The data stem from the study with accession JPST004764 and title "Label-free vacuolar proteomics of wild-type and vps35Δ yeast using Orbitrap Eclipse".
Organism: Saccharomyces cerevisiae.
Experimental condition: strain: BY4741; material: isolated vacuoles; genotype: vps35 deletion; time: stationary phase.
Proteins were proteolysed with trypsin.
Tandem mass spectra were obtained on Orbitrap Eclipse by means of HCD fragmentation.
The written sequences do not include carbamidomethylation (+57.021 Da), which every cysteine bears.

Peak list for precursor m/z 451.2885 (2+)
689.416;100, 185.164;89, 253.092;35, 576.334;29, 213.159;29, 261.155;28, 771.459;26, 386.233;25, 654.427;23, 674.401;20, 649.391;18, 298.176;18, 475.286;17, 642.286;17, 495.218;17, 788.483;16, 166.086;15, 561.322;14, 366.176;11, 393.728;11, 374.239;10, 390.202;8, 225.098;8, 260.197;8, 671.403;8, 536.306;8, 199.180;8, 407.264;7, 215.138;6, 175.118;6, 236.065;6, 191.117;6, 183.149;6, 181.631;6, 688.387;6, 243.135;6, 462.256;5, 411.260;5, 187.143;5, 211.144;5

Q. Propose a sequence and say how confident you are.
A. LVLTTINK 99%

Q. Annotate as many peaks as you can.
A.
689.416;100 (y6), 185.164;89 (a2), 253.092;35 (?), 576.334;29 (y5), 213.159;29 (b2), 261.155;28 (y2), 771.459;26 (y7-17), 386.233;25 (y7-17^2), 654.427;23 (?), 674.401;20 (?), 649.391;18 (?), 298.176;18 (?), 475.286;17 (y4), 642.286;17 (?), 495.218;17 (?), 788.483;16 (y7), 166.086;15 (?), 561.322;14 (?), 366.176;11 (?), 393.728;11 (?), 374.239;10 (y3), 390.202;8 (?), 225.098;8 (?), 260.197;8 (?), 671.403;8 (y6-18), 536.306;8 (?), 199.180;8 (?), 407.264;7 (?), 215.138;6 (int LT), 175.118;6 (?), 236.065;6 (?), 191.117;6 (?), 183.149;6 (?), 181.631;6 (?), 688.387;6 (?), 243.135;6 (?), 462.256;5 (?), 411.260;5 (?), 187.143;5 (int LT-28), 211.144;5 (?)
Likely also present: DHLEFLK, charge 2, m/z 451.24; its peaks: b2 253.092, y2 260.197, b3 366.176, y3 407.264, b4 495.218, y4 536.306, b5 642.286, y5 649.391